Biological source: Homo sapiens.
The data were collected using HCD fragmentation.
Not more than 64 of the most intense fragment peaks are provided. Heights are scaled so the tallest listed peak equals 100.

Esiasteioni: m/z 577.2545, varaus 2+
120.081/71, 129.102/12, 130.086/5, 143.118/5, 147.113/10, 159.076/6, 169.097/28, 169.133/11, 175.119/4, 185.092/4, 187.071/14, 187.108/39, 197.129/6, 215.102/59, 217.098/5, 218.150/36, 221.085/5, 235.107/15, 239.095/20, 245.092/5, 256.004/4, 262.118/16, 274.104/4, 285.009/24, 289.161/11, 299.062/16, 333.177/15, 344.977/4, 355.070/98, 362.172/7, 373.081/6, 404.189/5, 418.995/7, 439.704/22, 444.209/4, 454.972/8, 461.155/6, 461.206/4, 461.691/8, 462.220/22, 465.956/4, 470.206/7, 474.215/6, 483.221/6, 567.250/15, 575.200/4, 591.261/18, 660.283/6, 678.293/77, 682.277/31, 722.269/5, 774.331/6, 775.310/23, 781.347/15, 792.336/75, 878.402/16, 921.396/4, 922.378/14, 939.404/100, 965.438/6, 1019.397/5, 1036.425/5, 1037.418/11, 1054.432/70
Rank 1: VDFNSEEDAK
Assignment confidence: 0.99
Modifications: none
Elemental formula: C48H72N12O21
Precursor mass error: +0.8 ppm
Matched intensity: 62%
Source protein: Nucleolin (NCL, P19338)
Neutral mass: 1152.494 Da
Annotated peaks: {"147.113": "y1", "218.150": "y2", "333.177": "y3", "462.220": "y4", "591.261": "y5", "678.293": "y6", "792.336": "y7", "939.404": "y8", "470.206": "y8(2+)", "1054.432": "y9", "215.102": "b2", "362.172": "b3", "129.102": "y1-H2O", "130.086": "y1-NH3", "444.209": "y4-H2O", "660.283": "y6-H2O", "774.331": "y7-H2O", "775.310": "y7-NH3", "921.396": "y8-H2O", "922.378": "y8-NH3", "461.206": "y8-H2O(2+)", "461.691": "y8-NH3(2+)", "1036.425": "y9-H2O", "187.108": "a2", "159.076": "int DA-CO", "187.071": "int DA", "262.118": "int FN", "120.081": "immonium F"}